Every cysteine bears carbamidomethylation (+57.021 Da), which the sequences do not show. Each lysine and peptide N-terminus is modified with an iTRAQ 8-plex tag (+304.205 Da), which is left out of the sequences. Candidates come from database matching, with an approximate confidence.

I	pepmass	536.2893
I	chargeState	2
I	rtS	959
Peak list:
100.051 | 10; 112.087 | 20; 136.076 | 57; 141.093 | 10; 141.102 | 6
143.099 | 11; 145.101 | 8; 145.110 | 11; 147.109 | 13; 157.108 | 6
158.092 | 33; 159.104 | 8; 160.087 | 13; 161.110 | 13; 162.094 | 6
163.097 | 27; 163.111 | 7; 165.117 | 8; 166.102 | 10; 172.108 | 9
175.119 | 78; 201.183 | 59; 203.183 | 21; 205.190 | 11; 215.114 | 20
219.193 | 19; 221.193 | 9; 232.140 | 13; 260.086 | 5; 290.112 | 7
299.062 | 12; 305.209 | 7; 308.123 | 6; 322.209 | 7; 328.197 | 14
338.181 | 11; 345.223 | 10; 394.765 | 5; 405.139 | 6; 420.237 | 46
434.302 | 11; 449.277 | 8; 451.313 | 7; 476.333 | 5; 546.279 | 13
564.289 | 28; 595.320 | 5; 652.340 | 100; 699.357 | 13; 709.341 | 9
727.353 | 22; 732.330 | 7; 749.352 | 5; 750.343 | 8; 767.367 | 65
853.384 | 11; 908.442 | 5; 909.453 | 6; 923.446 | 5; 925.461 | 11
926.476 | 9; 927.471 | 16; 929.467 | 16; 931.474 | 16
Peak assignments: y1 at 175.119 | y2 at 232.140 | y3 at 345.223 | y5 at 595.320 | y6 at 652.340 | b1 at 420.237 | b3 at 564.289 | b4 at 727.353 | y1-18 at 157.108 | y1-17 at 158.092 | y2-17 at 215.114 | y3-17 at 328.197 | b3-18 at 546.279 | b4-18 at 709.341 | a4 at 699.357 | int. GSY-18 at 290.112 | int. GSY at 308.123 | Imm-R-17 at 112.087 | Imm-Y at 136.076 | whole tag at 305.209
Best match: DGSYLGR
Assignment confidence: 0.99
Also possible: none
Mods: only the fixed ones
Calculated mass: 1070.5663 Da
Precursor error: -2.1 ppm
Matched intensity: 48%
Bond coverage: 6 of 6
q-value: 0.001
Taxon: Microcystis aeruginosa
Residues the ladder does not order: none

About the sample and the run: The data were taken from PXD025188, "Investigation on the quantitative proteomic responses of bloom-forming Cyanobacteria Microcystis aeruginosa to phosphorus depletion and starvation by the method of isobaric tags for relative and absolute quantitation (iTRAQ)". Origin (species): Microcystis aeruginosa. Experimental condition: strain: FACHB-905; material: cells; medium: BG-11 with varied phosphorus; time: 7 days; mixed conditions: phosphorus 5.4 mg/L (2 replicates), 0.054 mg/L (3 replicates), 0 mg/L (3 replicates); fraction: SCX fraction 7. For digestion, trypsin was used. Fragmentation was carried out by HCD, with Q Exactive HF as the instrument.